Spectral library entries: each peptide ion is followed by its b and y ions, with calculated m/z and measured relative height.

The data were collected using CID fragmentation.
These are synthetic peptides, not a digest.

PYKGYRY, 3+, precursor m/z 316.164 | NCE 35
```text
182.08 | 20 y_1;
195.11 | 20 b_3++;
251.13 | 10 y_3++;
261.12 | 40 b_2;
279.64 | 20 y_4++;
338.18 | 80 y_2;
343.68 | 140 y_5++;
383.21 | 30 b_6++;
389.22 | 10 b_3;
425.22 | 999 y_6++;
501.25 | 40 y_3;
558.27 | 260 y_4
```

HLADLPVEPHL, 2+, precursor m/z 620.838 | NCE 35
```text
251.15 | 579 b_2;
269.16 | 120 y_2;
322.19 | 60 b_3;
366.21 | 819 y_3;
373.71 | 20 b_7++;
437.21 | 360 b_4;
438.23 | 50 b_8++;
486.76 | 10 b_9++;
495.26 | 80 y_4;
550.30 | 579 b_5;
552.31 | 20 y_10++;
555.29 | 490 b_10++;
594.32 | 30 y_5;
647.35 | 20 b_6;
691.38 | 649 y_6;
746.42 | 100 b_7;
804.46 | 430 y_7;
875.46 | 999 b_8;
919.49 | 200 y_8;
972.51 | 60 b_9;
990.53 | 949 y_9;
1103.61 | 130 y_10
```

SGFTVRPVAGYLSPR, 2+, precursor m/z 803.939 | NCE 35
```text
272.17 | 20 y_2;
292.13 | 10 b_3;
359.20 | 20 y_3;
393.18 | 30 b_4;
472.29 | 20 y_4;
492.25 | 20 b_5;
558.32 | 40 y_10++;
568.30 | 10 b_11++;
607.85 | 60 y_11++;
624.84 | 10 b_12++;
635.35 | 30 y_5;
648.35 | 260 b_6;
658.38 | 30 y_12++;
668.36 | 10 b_13++;
692.37 | 70 y_6;
731.91 | 30 y_13++;
760.42 | 20 y_14++;
763.41 | 100 y_7;
844.47 | 40 b_8;
862.48 | 30 y_8;
915.50 | 40 b_9;
959.53 | 999 y_9;
972.53 | 60 b_10;
1115.63 | 10 y_10;
1135.59 | 120 b_11;
1248.67 | 160 b_12;
1335.71 | 250 b_13;
1432.76 | 30 b_14
```

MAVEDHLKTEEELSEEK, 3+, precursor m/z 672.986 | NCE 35
```text
203.08 | 43 b_2;
276.16 | 76 y_2;
302.15 | 54 b_3;
303.16 | 11 y_5++;
398.69 | 11 b_7++;
405.20 | 22 y_3;
431.20 | 43 b_4;
432.20 | 22 y_7++;
462.73 | 33 b_8++;
492.23 | 65 y_4;
496.72 | 11 y_8++;
513.26 | 43 b_9++;
546.22 | 33 b_5;
547.25 | 22 y_9++;
577.78 | 76 b_10++;
611.30 | 98 y_10++;
642.30 | 65 b_11++;
683.28 | 43 b_6;
706.82 | 22 b_12++;
734.36 | 54 y_6;
736.37 | 152 y_12++;
763.36 | 43 b_13++;
793.88 | 119 y_13++;
796.37 | 54 b_7;
806.88 | 43 b_14++;
858.40 | 445 y_14++;
863.40 | 119 y_7;
871.40 | 206 b_15++;
907.94 | 999 y_15++;
924.46 | 54 b_8;
935.92 | 65 b_16++;
943.45 | 576 y_16++;
992.44 | 54 y_8;
1093.49 | 109 y_9;
1221.58 | 22 y_10
```

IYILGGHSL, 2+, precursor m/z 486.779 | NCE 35
```text
219.13 | 10 y_2;
277.15 | 689 b_2;
348.71 | 50 y_7++;
356.19 | 40 y_3;
390.24 | 559 b_3;
413.21 | 90 y_4;
421.23 | 40 b_8++;
430.24 | 20 y_8++;
470.24 | 809 y_5;
503.32 | 250 b_4;
560.34 | 50 b_5;
583.32 | 659 y_6;
696.40 | 999 y_7;
754.42 | 20 b_7;
841.46 | 20 b_8;
859.47 | 60 y_8
```

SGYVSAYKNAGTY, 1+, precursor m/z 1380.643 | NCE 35
```text
407.19 | 10 b_4;
494.22 | 20 b_5;
525.23 | 50 y_5;
565.26 | 120 b_6;
653.33 | 420 y_6;
728.33 | 320 b_7;
816.39 | 470 y_7;
856.42 | 190 b_8;
887.43 | 170 y_8;
970.46 | 589 b_9;
974.46 | 410 y_9;
1041.50 | 999 b_10;
1073.53 | 140 y_10;
1098.52 | 220 b_11;
1199.57 | 569 b_12;
1236.59 | 110 y_11
```

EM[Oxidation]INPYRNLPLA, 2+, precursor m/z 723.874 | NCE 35
```text
277.09 | 20 b_2;
300.19 | 609 y_3;
390.17 | 20 b_3;
413.28 | 30 y_4;
504.21 | 50 b_4;
517.74 | 20 b_8++;
527.32 | 20 y_5;
529.29 | 20 y_9++;
574.28 | 150 b_9++;
601.27 | 20 b_5;
622.81 | 280 b_10++;
679.35 | 490 b_11++;
683.42 | 70 y_6;
764.33 | 20 b_6;
846.48 | 10 y_7;
920.43 | 40 b_7;
943.54 | 310 y_8;
1034.47 | 30 b_8;
1057.58 | 90 y_9;
1147.56 | 999 b_9;
1170.66 | 50 y_10
```

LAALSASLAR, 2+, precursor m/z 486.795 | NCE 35
```text
175.12 | 30 y_1;
185.13 | 240 b_2;
246.16 | 110 y_2;
256.17 | 310 b_3;
359.24 | 100 y_3;
369.25 | 330 b_4;
394.73 | 80 y_8++;
430.25 | 10 y_9++;
446.27 | 270 y_4;
456.28 | 160 b_5;
517.31 | 370 y_5;
527.32 | 130 b_6;
604.34 | 999 y_6;
614.35 | 40 b_7;
717.43 | 260 y_7;
727.43 | 50 b_8;
788.46 | 609 y_8;
798.47 | 30 b_9;
859.50 | 40 y_9
```

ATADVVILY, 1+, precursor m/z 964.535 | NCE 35
```text
359.16 | 20 b_4;
458.22 | 40 b_5;
507.32 | 30 y_4;
557.29 | 200 b_6;
670.38 | 599 b_7;
783.46 | 999 b_8
```

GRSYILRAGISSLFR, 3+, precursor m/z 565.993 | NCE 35
```text
175.12 | 80 y_1;
214.13 | 40 b_2;
218.14 | 20 y_3++;
261.66 | 40 y_4++;
289.16 | 10 b_5++;
301.16 | 20 b_3;
305.17 | 70 y_5++;
322.19 | 40 y_2;
345.70 | 10 b_6++;
390.22 | 10 y_7++;
423.75 | 210 b_7++;
425.74 | 30 y_8++;
435.27 | 100 y_3;
459.27 | 30 b_8++;
464.23 | 60 b_4;
487.78 | 80 b_9++;
503.79 | 60 y_9++;
522.30 | 220 y_4;
544.32 | 170 b_10++;
560.34 | 200 y_10++;
577.31 | 150 b_5;
587.84 | 50 b_11++;
609.34 | 380 y_5;
616.88 | 140 y_11++;
631.35 | 260 b_12++;
687.90 | 659 b_13++;
690.39 | 130 b_6;
698.41 | 320 y_12++;
722.42 | 100 y_6;
741.92 | 999 y_13++;
761.43 | 669 b_14++;
779.44 | 180 y_7;
819.98 | 10 y_14++;
850.48 | 240 y_8;
917.53 | 40 b_8
```